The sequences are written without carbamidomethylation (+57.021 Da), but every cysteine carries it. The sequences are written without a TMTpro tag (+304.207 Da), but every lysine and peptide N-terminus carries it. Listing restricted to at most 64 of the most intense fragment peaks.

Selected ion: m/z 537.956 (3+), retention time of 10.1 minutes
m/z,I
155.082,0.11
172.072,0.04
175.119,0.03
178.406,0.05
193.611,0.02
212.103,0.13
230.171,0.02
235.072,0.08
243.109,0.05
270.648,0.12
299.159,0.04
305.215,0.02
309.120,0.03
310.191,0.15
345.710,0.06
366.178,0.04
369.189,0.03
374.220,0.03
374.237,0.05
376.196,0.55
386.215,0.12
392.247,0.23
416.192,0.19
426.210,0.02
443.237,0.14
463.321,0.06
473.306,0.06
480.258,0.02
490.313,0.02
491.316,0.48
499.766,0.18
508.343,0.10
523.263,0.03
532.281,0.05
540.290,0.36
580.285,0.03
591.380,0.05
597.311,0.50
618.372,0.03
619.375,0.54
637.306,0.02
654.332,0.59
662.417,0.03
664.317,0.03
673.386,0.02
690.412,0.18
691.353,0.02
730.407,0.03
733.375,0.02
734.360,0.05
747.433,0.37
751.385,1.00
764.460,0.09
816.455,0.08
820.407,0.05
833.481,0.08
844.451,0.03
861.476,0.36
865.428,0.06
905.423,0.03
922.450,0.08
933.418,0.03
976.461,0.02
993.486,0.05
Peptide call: SVQAGNPGGPGPGGR
Posterior probability: 99%
Modified residues: only the fixed ones | Theoretical neutral mass: 1610.8450 Da | Bond coverage: 12 of 14 | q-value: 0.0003 | Source protein: Far upstream element-binding protein 1 (FUBP1, Q96AE4) | Organism: Homo sapiens | Precursor neutral mass: 1610.846 Da
Annotation: 175.119 -> y(1); 386.215 -> y(4); 193.611 -> y(4)^2+; 443.237 -> y(5); 540.290 -> y(6); 270.648 -> y(6)^2+; 597.311 -> y(7); 299.159 -> y(7)^2+; 654.332 -> y(8); 751.385 -> y(9); 376.196 -> y(9)^2+; 865.428 -> y(10); 922.450 -> y(11); 993.486 -> y(12); 392.247 -> b(1); 491.316 -> b(2); 619.375 -> b(3); 690.412 -> b(4); 747.433 -> b(5); 861.476 -> b(6); 369.189 -> y(4)-NH3; 426.210 -> y(5)-NH3; 523.263 -> y(6)-NH3; 580.285 -> y(7)-NH3; 637.306 -> y(8)-NH3; 734.360 -> y(9)-NH3; 905.423 -> y(11)-NH3; 976.461 -> y(12)-NH3; 473.306 -> b(2)-H2O; 673.386 -> b(4)-NH3; 730.407 -> b(5)-NH3; 844.451 -> b(6)-NH3; 463.321 -> a(2); 591.380 -> a(3); 662.417 -> a(4); 833.481 -> a(6); 532.281 -> prec-NH3^3+; 155.082 -> int PG; 172.072 -> int GN; 212.103 -> int NP; 243.109 -> int AGN; 366.178 -> int PGGPG; 305.215 -> whole tag

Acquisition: The sample under study is from Homo sapiens. Conditions of this sample: strain: HCT116; material: cell lysate; extract: soluble fraction after 48-58 °C heat gradient; multiplexed treatments: water control, O-acetyl-ADP-ribose, ADP-ribose, nicotinamide, NAD, AMP (1 mM each). Digestion was done with trypsin. The fragmentation method was HCD, and the measurements were made on Orbitrap Fusion Lumos.